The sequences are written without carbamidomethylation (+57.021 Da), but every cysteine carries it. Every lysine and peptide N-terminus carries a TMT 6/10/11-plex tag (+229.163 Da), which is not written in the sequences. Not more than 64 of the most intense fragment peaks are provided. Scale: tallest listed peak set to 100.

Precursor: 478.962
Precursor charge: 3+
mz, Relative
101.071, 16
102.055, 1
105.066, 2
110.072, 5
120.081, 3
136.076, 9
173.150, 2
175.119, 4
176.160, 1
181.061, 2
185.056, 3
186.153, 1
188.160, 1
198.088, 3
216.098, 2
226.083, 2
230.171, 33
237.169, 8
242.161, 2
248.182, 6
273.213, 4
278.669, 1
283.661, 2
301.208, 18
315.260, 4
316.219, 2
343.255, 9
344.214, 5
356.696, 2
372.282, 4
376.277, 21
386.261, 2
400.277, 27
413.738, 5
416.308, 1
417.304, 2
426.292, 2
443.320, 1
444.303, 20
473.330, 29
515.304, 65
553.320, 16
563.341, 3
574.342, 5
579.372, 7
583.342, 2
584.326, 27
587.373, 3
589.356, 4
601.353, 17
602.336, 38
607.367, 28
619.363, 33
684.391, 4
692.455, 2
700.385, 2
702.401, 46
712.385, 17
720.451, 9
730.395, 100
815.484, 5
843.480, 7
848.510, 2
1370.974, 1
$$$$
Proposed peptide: ITYLQNPK
Confidence: 0.99
Modifications: only the fixed ones; Calculated mass: 1433.8648 Da; Protein match: Alpha-(1,6)-fucosyltransferase (FUT8, Q9BYC5); Position in protein: 195-202; Taxon: Homo sapiens; Precursor neutral mass: 1433.864 Da
Peak labels: 376.277 (y1), 473.330 (y2), 237.169 (y2++), 587.373 (y3), 343.255 (b1), 444.303 (b2), 607.367 (b3), 720.451 (b4), 848.510 (b5), 426.292 (b2-H2O), 589.356 (b3-H2O), 315.260 (a1), 416.308 (a2), 579.372 (a3), 692.455 (a4), 101.071 (imm. Q), 136.076 (imm. Y), 230.171 (cleaved tag)

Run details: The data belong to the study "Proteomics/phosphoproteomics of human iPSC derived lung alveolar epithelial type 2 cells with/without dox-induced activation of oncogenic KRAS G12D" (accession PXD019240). Organism(s): Homo sapiens. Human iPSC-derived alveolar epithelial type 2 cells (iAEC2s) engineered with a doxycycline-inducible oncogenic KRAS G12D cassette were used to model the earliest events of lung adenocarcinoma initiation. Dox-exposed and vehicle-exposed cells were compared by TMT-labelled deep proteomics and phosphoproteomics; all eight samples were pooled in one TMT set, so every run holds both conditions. Sample details: strain: iPSC line with NKX2-1 GFP and SFTPC tdTomato reporters; material: iPSC-derived alveolar epithelial type 2 cells; genotype: doxycycline-inducible KRAS G12D in AAVS1; extract: whole proteome; tmt mix: doxycycline vs vehicle. Digestion enzyme: trypsin. The instrument was Q Exactive HF-X. Where isotope peaks gave a fragment's charge, it was converted to its singly charged m/z.